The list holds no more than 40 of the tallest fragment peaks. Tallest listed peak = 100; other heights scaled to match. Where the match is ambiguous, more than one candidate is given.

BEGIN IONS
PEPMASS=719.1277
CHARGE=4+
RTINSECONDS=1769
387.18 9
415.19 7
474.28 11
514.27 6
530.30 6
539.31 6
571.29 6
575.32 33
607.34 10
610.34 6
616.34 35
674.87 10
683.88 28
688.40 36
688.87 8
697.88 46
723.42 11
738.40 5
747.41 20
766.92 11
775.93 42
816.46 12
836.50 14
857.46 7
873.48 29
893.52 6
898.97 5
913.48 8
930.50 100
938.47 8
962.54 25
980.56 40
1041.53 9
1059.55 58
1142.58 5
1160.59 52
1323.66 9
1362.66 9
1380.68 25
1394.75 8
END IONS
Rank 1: HTVSK(cam)LIGSPPGYVGYTEGGQLTEAVR
Probability correct: 0.40
Could also be: H(cam)TVSKLIGSPPGYVGYTEGGQLTEAVR 0.20; (cam)-HTVSKLIGSPPGYVGYTEGGQLTEAVR 0.05; something unlisted 0.35
These differ only in where the modification sits.
Interpreted peaks (best match): {"514.27": "internal-PPGYV", "530.30": "b10-18^2+", "539.31": "b10^2+", "571.29": "internal-PPGYVG", "575.32": "y5", "607.34": "b12-18^2+", "610.34": "b5", "616.34": "b12^2+", "688.40": "y6", "688.87": "b13-18^2+", "697.88": "b13^2+", "723.42": "b6", "738.40": "b14-18^2+", "747.41": "b14^2+", "766.92": "b15-18^2+", "775.93": "b15^2+", "816.46": "y7", "836.50": "b7", "857.46": "b16^2+", "873.48": "y8", "893.52": "b8", "898.97": "b17-18^2+", "913.48": "y9-17", "930.50": "y9", "938.47": "y18-18^2+", "962.54": "b9-18", "980.56": "b9", "1041.53": "y10-18", "1059.55": "y10", "1142.58": "y11-18", "1160.59": "y11", "1323.66": "y12", "1362.66": "y13-18", "1380.68": "y13", "1394.75": "b13"}

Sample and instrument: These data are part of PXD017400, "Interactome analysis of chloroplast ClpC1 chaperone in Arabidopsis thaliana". Taxonomy: Arabidopsis thaliana. The sample: material: rosette leaf, StrepTactin affinity eluate. Enzymatic digestion was performed using trypsin. Tandem mass spectra were obtained on Q Exactive.